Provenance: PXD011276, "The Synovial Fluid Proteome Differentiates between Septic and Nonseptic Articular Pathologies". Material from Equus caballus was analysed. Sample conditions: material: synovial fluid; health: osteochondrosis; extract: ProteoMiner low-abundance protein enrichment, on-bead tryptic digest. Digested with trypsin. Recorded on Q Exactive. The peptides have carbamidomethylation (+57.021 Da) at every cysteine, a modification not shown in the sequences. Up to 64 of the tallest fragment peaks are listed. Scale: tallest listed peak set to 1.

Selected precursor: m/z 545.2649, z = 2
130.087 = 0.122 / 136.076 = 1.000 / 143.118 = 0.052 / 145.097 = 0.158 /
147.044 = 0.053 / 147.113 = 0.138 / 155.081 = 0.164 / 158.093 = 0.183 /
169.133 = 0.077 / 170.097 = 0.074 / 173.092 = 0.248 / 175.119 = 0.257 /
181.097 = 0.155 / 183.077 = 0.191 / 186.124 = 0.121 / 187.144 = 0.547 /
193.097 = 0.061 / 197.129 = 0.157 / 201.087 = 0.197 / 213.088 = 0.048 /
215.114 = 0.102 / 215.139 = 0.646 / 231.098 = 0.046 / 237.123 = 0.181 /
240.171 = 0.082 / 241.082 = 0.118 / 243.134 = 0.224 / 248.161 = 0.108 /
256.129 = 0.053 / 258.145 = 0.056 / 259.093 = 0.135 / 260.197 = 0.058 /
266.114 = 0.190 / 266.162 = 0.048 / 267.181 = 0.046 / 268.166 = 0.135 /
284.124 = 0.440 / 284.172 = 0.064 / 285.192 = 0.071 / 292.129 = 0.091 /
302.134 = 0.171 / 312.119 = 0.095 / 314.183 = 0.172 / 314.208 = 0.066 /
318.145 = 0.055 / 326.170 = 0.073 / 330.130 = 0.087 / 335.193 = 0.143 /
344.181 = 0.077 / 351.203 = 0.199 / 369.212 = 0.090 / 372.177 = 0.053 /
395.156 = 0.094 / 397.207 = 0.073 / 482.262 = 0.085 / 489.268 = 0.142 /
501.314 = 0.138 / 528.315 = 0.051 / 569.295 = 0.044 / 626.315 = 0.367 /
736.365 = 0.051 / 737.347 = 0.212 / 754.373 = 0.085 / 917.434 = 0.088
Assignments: [(136.076, "Y immonium"), (626.315, "y6"), (173.092, "b2"), (737.347, "y7-NH3"), (155.081, "b2-H2O"), (145.097, "a2"), (335.193, "y3"), (147.113, "y1"), (130.087, "y1-NH3"), (248.161, "y2"), (292.129, "internal GSF"), (917.434, "y8"), (754.373, "y7"), (482.262, "y4"), (318.145, "b3-H2O"), (736.365, "y7-H2O"), (569.295, "y5")]
Proposed peptide: ATYQGSFSTK
Reliability: very strong
Mods: none
Monoisotopic mass: 1088.5138 Da
Bond coverage: 8 of 9
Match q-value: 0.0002
Source protein: Collagen alpha-3(VI) chain (COL6A3, A0A5F5PTP6)
Species: Equus caballus
Measured neutral mass: 1088.515 Da